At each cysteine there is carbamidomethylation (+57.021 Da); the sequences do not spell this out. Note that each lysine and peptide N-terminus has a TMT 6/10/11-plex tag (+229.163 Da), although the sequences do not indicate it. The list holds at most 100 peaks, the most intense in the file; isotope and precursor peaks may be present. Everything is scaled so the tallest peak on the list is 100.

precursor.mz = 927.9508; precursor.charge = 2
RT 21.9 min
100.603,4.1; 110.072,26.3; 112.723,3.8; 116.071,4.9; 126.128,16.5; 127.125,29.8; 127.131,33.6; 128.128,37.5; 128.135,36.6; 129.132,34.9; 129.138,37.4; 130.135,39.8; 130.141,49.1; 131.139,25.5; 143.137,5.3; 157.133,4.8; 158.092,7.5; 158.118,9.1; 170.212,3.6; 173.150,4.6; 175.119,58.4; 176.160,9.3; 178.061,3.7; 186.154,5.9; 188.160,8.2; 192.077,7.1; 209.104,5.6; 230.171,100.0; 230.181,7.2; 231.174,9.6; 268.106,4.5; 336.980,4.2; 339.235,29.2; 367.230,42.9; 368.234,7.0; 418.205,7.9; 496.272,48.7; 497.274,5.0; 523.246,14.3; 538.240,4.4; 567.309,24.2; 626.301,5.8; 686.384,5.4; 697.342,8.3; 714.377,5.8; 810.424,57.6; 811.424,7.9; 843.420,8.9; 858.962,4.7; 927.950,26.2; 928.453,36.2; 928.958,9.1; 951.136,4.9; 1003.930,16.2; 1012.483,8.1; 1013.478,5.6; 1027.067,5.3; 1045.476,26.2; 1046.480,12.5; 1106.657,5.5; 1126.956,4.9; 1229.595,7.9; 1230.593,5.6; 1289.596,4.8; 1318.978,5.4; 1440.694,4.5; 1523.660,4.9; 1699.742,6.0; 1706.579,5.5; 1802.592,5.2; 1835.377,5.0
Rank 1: HEAFESDLAAHQDR
Chance of being right: 99%
Elemental formula: C76[13C]4H120N23[15N]O27 | Monoisotopic mass: 1853.8859 Da | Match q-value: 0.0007 | Neutral mass: 1853.887 Da | Residues the ladder does not order: S6-D7, A10-H11, Q12-D13
Fragment matches:
immonium H 110.072
tag reporter 126.128
tag reporter 127.125
tag reporter 127.131
tag reporter 128.128
tag reporter 128.135
tag reporter 129.132
tag reporter 129.138
tag reporter 130.135
tag reporter 130.141
tag reporter 131.139
y1-NH3 158.092
y1 175.119
internal-AH 209.104
intact tag 230.171
intact tag iso1 231.174
a1 339.235
b1 367.230
b1 iso1 368.234
y3 418.205
b2 496.272
b2 iso1 497.274
b7++ 523.246
y4-NH3 538.240
b3 567.309
y5 626.301
a4 686.384
y6 697.342
b4 714.377
y7 810.424
y7 iso1 811.424
b5 843.420
precursor++ 927.950
precursor++ iso1 928.453
precursor++ iso2 928.958
y9 1012.483
y9 iso1 1013.478
b7 1045.476
b7 iso1 1046.480
b9 1229.595
b9 iso1 1230.593

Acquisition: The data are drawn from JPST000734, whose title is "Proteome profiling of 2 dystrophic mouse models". Source organism: Mus musculus. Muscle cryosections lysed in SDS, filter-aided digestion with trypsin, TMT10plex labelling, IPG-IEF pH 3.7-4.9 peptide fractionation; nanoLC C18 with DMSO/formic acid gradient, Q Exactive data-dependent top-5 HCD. Experimental condition: strain: C57BL/6 background; material: tibialis anterior muscle; health: mixed: healthy and Duchenne muscular dystrophy models; time: 16 weeks of age; multiplexed genotypes: wild type, mdx, mdx52 (3 mice each); fraction: IEF fraction 62. Protease for the digest: trypsin. The measurements used Q Exactive as the mass spectrometer and HCD for fragmentation.